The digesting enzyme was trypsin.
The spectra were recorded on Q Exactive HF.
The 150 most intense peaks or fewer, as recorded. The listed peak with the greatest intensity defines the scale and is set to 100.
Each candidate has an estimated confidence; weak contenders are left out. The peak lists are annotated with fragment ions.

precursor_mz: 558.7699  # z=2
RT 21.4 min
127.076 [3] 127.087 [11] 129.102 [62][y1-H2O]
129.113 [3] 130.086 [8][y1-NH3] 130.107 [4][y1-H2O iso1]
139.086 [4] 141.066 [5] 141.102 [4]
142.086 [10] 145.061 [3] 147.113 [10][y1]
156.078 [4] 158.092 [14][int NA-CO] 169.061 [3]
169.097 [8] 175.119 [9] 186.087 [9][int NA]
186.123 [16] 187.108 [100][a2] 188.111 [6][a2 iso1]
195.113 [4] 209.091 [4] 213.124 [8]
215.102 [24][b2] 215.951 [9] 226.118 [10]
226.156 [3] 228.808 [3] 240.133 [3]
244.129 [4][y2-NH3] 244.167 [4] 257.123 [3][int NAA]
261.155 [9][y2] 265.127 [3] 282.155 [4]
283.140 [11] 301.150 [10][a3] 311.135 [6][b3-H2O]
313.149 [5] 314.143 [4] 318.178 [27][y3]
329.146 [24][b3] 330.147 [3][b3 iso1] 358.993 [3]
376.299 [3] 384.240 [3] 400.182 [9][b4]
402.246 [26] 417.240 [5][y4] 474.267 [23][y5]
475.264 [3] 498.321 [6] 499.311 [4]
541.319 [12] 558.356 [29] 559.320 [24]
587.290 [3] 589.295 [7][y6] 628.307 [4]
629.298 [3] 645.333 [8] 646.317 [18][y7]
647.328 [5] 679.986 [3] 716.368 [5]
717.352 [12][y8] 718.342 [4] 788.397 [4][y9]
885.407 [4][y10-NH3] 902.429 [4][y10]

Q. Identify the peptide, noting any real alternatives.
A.
  DVNAAGN(deam)GVGNK | 99%

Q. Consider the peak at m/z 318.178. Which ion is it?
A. The signal at m/z 318.178 is annotated y3: the last 3 residues (GNK), charge 1+.

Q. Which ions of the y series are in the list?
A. y1, y2, y3, y4, y5, y6, y7, y8, y9 and y10.

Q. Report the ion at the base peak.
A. m/z 187.108 = a2; the first 2 residues (DV), charge 1+, minus CO.